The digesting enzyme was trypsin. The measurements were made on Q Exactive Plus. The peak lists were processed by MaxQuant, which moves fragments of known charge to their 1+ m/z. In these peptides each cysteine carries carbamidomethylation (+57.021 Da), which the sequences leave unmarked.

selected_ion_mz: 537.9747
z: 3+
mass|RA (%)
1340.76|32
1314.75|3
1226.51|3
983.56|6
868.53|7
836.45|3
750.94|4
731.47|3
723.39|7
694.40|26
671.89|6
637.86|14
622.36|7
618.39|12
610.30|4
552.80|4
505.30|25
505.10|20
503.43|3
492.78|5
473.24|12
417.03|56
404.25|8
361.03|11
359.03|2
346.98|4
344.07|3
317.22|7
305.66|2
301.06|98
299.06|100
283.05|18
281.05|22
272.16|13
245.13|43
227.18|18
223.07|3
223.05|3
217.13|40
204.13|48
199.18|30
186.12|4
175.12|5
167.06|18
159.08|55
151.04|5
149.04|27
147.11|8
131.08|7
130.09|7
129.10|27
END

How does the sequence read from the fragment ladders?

With a charge of 3+, the precursor at m/z 537.9747 amounts to 1610.902 Da as a neutral molecule.

For the y series, read from the C-terminus and start from water plus a proton (19.018):
y1 147.11: +128.09 = K
y2 204.13: +57.02 = G
y3 317.22: +113.09 = L/I
y4 404.25: +87.03 = S
y5 505.30: +101.05 = T
y6 618.39: +113.09 = L/I
y7 731.47: +113.08 = L/I
y8 868.53: +137.06 = H
y9 983.56: +115.03 = D
y(n) 1340.76: +357.20 = a stretch that the mass alone does not identify
From the last y ion to the whole peptide (MH+): 271.15 = a stretch that the mass alone does not identify

The b-ion series, read from the N-terminus, with a start of 1.007 (one proton):
b2 159.08: +158.07 = tentatively A + S, or G + T, order unknown
b3 272.16: +113.08 = L/I

The steps fix <gap 158.07>L<gap 357.20>DHLLTSLGK, where a mass stands for residues that they leave open. Each L may be isoleucine.

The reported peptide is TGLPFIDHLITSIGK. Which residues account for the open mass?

The gap of 158.07 is TG, calculated 158.069.
The gap of 357.20 is PFI, calculated 357.205.
Peptide mass: 1610.903 Da (calculated).

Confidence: 99%
Fragment assignments: 147.11 is y1, 204.13 is y2, 317.22 is y3, 404.25 is y4, 505.30 is y5, 618.39 is y6, 731.47 is y7, 868.53 is y8, 983.56 is y9, 622.36 is y11²⁺, 1340.76 is y12, 159.08 is b2, 272.16 is b3, 129.10 is y1-H2O, 130.09 is y1-NH3, 186.12 is y2-H2O, 131.08 is a2, 610.30 is internal-PFIDH, 723.39 is internal-PFIDHL